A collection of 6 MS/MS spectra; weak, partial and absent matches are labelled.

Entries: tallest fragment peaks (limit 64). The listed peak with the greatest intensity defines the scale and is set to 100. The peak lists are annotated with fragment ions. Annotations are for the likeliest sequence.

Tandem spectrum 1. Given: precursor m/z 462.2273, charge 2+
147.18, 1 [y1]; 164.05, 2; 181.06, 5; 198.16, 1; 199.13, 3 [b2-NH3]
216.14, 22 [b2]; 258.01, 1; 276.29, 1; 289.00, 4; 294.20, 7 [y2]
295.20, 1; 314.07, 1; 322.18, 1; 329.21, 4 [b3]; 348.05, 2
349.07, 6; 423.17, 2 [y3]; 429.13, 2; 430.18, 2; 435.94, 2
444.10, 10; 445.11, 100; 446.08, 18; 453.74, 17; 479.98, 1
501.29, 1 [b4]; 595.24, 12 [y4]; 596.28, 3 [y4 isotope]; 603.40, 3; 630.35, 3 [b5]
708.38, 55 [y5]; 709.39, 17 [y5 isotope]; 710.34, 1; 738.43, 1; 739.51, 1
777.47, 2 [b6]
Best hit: SQLD(+57.02)EFK
Probability: 50%
Alternative assignments: SQLDE(+57.02)FK [25%]
These differ only in where the modification sits.

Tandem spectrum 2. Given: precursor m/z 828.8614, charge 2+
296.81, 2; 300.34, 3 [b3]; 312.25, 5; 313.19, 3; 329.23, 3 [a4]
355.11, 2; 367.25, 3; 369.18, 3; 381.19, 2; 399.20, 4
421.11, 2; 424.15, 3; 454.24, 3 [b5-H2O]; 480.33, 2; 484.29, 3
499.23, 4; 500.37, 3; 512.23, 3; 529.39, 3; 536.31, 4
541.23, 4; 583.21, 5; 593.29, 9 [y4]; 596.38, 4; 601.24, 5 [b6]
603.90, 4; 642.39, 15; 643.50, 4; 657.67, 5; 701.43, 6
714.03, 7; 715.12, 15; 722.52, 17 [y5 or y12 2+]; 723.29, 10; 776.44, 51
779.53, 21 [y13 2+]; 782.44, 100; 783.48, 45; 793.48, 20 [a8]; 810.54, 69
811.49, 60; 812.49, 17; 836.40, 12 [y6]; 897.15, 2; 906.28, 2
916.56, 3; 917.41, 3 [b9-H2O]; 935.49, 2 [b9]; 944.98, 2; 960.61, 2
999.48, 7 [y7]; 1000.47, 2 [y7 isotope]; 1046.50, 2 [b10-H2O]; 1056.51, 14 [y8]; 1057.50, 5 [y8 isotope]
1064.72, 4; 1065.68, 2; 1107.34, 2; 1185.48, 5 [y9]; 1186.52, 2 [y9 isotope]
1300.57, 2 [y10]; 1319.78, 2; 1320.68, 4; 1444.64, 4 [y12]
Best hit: VLSGDEGYNED(+57.02)M(+15.99)VR
Probability: 65%
Alternative assignments: VLSGDEGYNE(+57.02)DM(+15.99)VR [10%]
These differ only in where the modification sits.

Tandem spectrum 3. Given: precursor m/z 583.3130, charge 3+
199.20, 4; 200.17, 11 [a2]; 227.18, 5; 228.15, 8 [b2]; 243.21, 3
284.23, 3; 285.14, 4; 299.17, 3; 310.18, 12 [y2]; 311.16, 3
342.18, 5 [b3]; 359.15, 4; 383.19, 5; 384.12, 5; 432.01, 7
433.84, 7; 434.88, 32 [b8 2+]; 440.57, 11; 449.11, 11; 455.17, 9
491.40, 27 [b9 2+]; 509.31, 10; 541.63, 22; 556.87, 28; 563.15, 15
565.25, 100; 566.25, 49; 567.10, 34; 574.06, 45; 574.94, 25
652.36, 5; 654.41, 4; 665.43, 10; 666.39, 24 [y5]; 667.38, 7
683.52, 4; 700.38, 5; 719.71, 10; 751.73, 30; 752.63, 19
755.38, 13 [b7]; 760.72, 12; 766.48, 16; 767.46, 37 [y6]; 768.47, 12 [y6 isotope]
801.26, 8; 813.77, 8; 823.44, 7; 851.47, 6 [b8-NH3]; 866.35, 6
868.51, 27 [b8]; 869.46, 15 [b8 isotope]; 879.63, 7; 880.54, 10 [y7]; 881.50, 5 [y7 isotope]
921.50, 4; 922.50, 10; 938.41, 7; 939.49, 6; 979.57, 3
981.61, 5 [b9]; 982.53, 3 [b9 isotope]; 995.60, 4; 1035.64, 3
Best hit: NINVQDALLTN(+0.98)QLYK
Probability: 65%
Alternative assignments: NINVQDALLTNQ(+0.98)LYK [30%]
These differ only in where the modification sits.

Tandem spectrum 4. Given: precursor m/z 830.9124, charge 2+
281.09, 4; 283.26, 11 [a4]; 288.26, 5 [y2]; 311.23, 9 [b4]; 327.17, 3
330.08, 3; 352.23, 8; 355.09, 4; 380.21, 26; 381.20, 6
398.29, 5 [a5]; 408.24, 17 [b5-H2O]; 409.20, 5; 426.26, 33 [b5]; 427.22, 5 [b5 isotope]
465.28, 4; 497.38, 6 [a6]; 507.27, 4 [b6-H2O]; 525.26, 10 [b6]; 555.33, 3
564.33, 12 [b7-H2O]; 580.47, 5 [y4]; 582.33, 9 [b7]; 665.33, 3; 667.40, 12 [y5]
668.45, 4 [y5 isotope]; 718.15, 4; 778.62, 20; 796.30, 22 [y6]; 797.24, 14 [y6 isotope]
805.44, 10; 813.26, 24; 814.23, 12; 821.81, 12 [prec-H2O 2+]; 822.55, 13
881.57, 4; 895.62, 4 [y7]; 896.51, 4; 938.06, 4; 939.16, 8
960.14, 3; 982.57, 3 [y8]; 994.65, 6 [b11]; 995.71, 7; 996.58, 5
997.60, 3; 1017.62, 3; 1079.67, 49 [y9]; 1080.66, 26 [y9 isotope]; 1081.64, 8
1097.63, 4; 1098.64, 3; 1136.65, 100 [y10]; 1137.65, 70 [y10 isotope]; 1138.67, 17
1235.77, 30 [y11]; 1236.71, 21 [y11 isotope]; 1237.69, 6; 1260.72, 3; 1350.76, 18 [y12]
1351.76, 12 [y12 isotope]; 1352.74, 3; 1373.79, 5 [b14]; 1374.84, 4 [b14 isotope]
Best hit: PGGVDVGPSVESYELR
Probability: 99%
Alternative assignments: none
Specificity: one end was not made by the enzyme

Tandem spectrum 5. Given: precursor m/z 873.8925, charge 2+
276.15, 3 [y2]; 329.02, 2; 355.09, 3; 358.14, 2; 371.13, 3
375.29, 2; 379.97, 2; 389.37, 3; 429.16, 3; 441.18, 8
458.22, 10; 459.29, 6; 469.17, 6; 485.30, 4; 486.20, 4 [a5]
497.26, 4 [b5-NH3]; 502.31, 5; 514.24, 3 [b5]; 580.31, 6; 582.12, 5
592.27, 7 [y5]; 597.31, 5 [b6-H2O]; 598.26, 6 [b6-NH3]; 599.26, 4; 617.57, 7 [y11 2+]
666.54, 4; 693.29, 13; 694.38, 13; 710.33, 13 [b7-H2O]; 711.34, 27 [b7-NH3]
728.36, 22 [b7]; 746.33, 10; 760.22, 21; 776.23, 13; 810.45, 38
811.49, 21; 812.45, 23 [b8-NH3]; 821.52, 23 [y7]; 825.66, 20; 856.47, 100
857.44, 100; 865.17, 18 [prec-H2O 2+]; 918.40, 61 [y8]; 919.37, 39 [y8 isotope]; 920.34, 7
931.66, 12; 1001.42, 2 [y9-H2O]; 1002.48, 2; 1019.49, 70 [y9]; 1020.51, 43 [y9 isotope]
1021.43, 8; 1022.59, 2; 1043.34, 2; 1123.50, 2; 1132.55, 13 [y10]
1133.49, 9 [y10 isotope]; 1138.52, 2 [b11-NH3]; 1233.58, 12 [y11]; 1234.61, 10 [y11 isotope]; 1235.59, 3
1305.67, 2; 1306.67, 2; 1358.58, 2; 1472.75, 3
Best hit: VN(+0.98)NNATLTPNDSNDEK
Probability: 55%
Alternative assignments: VNN(+0.98)NATLTPNDSNDEK [45%]
These differ only in where the modification sits.

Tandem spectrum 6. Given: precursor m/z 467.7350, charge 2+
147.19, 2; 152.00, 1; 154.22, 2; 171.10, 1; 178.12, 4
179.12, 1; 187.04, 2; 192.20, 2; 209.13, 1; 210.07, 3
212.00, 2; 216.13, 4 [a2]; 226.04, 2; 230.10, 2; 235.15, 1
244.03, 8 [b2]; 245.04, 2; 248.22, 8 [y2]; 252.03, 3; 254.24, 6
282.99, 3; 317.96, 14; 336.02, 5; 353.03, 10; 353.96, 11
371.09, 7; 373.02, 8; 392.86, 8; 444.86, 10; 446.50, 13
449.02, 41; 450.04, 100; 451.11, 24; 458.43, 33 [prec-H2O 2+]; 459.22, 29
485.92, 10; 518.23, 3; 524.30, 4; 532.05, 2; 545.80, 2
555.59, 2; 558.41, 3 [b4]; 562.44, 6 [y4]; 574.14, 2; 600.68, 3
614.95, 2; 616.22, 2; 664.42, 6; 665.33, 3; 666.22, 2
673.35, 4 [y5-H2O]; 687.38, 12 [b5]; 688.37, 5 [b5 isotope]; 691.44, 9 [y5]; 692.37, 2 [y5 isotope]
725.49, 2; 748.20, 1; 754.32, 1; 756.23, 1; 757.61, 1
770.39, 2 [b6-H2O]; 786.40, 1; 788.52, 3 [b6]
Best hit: GWEK(+57.02)ETK
Probability: 30%
Alternative assignments: GWEKE(+57.02)TK [20%]
These differ only in where the modification sits.

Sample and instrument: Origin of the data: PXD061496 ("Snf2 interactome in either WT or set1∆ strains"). Organism of origin: Saccharomyces cerevisiae. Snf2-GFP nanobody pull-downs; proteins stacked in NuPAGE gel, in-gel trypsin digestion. The proteins were cleaved with trypsin. Measurements were performed with Orbitrap Fusion as the instrument. The fragment scans are low resolution (about ±0.5 m/z).